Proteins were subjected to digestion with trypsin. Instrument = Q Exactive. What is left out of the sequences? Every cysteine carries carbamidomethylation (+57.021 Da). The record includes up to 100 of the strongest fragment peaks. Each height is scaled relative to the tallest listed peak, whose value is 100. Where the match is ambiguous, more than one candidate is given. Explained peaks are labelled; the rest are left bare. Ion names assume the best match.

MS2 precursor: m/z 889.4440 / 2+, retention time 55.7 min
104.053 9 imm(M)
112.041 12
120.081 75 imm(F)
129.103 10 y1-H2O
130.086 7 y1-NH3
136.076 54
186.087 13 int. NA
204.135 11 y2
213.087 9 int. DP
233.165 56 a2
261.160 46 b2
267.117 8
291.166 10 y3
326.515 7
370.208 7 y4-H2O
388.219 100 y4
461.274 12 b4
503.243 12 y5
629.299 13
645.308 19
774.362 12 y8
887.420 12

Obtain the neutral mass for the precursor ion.
1776.873 Da, the result of (m/z minus 1.00728) times 2.

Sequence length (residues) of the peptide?
Number of residues: 17.

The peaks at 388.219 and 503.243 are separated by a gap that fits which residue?
The step is 115.024; aspartate (D) has residue mass 115.027 and matches it.

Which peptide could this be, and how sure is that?
FLLSMNANIEAADPSGK
Confidence in the match: 0.99
Alternative assignments: -

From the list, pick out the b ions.
b2 and b4.